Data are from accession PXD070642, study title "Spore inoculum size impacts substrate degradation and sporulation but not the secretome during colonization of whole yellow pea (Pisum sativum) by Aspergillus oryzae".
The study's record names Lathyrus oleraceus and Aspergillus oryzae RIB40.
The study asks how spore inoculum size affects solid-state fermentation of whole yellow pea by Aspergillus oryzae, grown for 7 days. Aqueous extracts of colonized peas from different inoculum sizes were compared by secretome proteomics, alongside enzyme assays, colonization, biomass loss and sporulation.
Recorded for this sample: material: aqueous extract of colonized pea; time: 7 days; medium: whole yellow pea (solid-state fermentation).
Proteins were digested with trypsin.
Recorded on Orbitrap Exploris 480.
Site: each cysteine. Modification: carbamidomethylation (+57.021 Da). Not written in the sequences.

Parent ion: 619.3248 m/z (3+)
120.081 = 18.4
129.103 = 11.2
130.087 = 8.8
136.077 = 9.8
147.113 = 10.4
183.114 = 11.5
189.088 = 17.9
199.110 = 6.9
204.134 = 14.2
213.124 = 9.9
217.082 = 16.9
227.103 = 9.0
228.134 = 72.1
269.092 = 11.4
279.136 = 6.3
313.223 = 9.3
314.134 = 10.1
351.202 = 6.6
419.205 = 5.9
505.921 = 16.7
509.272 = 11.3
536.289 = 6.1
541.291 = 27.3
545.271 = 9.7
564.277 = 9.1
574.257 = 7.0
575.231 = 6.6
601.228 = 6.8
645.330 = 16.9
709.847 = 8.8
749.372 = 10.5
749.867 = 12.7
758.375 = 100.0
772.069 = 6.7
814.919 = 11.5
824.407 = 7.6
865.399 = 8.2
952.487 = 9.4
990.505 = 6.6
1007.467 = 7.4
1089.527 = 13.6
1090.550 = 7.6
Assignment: AGVIPESLHQDTVGTFGK
Probability correct: 0.99
Chemical formula: C82H130N22O27
Theoretical neutral mass: 1854.9476 Da
Precursor mass error: +2.7 ppm
Matched intensity: 70%
Neutral mass: 1854.953 Da
Stretches of unproven order: A1-V3, S7-L8, D11-V13, G14-T15
Peak labels: imm(F) = 120.081, y1-H2O = 129.103, y1-NH3 = 130.087, y1 = 147.113, ES-CO internal = 189.088, y2 = 204.134, ES internal = 217.082, PE internal = 227.103, b3 = 228.134, PES internal = 314.134, y3 = 351.202, y5 = 509.272, y10²⁺ = 545.271, PESLH internal = 564.277, y12²⁺ = 645.330, y13²⁺ = 709.847, y14-H2O²⁺ = 749.372, y14-NH3²⁺ = 749.867, y14²⁺ = 758.375, y15²⁺ = 814.919, y8 = 824.407, y9 = 952.487, y10 = 1089.527